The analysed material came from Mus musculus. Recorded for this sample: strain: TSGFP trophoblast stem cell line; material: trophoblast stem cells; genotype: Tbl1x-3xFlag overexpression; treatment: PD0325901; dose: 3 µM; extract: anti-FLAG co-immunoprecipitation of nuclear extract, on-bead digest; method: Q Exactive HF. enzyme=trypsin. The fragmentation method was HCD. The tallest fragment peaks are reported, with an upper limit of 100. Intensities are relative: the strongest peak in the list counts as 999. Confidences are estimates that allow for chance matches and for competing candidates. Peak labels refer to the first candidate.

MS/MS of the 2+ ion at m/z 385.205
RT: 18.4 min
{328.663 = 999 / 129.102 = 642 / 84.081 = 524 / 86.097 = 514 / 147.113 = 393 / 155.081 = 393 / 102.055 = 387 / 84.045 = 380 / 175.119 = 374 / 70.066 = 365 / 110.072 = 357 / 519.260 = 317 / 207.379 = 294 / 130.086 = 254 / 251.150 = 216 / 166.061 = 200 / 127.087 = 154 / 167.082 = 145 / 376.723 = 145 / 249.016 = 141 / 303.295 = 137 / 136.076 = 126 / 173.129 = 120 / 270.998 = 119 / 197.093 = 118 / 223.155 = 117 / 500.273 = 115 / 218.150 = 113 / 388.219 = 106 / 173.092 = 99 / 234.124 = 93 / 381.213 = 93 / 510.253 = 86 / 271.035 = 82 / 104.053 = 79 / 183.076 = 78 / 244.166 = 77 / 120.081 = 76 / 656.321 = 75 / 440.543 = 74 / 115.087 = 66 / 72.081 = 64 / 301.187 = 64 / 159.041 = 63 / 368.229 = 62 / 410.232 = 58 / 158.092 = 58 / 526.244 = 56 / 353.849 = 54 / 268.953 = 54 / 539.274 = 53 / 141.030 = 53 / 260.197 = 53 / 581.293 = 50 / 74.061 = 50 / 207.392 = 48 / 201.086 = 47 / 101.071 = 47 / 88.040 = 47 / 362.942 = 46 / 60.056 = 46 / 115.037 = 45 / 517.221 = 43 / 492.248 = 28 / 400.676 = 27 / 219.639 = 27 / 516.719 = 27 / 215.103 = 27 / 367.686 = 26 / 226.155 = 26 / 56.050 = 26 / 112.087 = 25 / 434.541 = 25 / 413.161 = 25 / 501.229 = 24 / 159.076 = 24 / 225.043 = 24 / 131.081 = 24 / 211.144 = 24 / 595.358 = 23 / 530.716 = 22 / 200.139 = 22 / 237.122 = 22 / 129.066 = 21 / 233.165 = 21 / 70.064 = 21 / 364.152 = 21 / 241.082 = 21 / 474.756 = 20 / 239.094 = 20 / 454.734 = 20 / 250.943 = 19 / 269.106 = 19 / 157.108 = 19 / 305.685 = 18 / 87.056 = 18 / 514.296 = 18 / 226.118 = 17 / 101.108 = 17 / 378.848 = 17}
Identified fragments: 147.11 is y1 +K, 244.17 is y2 +P, 301.19 is y3 +G, 388.22 is y4 +S, 519.26 is y5 +M, 656.32 is y6 +H, 328.66 is y6 2+, 251.15 is b2 +IH, 526.24 is b5 +MSG, 129.10 is y1-H2O, 130.09 is y1-NH3, 226.16 is y2-H2O, 223.16 is a2, 413.16 is HMSG internal, 70.07 is imm. P, 84.08 is imm. K-NH3, 86.10 is imm. L/I, 101.11 is imm. K, 104.05 is imm. M, 110.07 is imm. H
Best hit: IHMSGPK
Conf.: 99%
Backbone bonds with an ion: 6 of 6; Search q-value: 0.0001; Protein: AHNAK nucleoprotein (Ahnak, E9Q616); Organism: Mus musculus; Observed mass: 768.395 Da
Looks chimeric with: NKEEAAEYAK, charge 3, m/z 384.86; its peaks: 218.15 is y2, 381.21 is y3, 501.23 is b4, 510.25 is y4, 581.29 is y5